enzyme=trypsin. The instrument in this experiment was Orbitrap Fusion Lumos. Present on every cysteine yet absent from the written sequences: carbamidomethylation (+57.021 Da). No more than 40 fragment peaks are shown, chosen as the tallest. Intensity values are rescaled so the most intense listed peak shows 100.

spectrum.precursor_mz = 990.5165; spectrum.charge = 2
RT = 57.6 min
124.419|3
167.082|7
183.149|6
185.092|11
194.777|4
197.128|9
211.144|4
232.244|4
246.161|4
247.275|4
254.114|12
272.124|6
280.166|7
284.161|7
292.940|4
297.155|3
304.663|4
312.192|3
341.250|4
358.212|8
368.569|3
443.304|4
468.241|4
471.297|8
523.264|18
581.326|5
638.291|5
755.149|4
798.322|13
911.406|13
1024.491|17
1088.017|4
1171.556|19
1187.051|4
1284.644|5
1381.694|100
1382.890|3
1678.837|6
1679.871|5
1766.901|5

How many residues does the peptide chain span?
Length: 17 residues.

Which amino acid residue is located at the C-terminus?
Arginine, symbol R.

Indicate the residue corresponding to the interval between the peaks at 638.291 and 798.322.
Gap of 160.031 observed, consistent with residue mass 160.031 for cysteine (C) with carbamidomethylation.

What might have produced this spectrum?
- LTSPSLPIFLICDSFNR - 0.99

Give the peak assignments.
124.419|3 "?"
167.082|7 "internal SP-H2O"
183.149|6 "internal LP-CO"
185.092|11 "internal SP"
194.777|4 "?"
197.128|9 "b2-H2O+"
211.144|4 "internal LP"
232.244|4 "?"
246.161|4 "?"
247.275|4 "?"
254.114|12 "internal SPS-H2O"
272.124|6 "internal SPS"
280.166|7 "?"
284.161|7 "b3-H2O+"
292.940|4 "?"
297.155|3 "?"
304.663|4 "?"
312.192|3 "?"
341.250|4 "?"
358.212|8 "internal PIF"
368.569|3 "?"
443.304|4 "?"
468.241|4 "?"
471.297|8 "internal LPIF"
523.264|18 "y4+"
581.326|5 "b6-H2O+"
638.291|5 "y5+"
755.149|4 "?"
798.322|13 "y6+"
911.406|13 "y7+"
1024.491|17 "y8+"
1088.017|4 "?"
1171.556|19 "y9+"
1187.051|4 "?"
1284.644|5 "y10+"
1381.694|100 "y11+"
1382.890|3 "?"
1678.837|6 "?"
1679.871|5 "?"
1766.901|5 "?"

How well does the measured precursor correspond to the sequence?
We calculate m/z 990.5166, so the error is -0.1 ppm.

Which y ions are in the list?
y4, y5, y6, y7, y8, y9, y10 and y11.

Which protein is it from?
Transglutaminase (CTI18_08660, A0A2G8ID53), residues 781 to 797 (shared; other genes: 12).

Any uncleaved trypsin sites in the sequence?
Count: 0.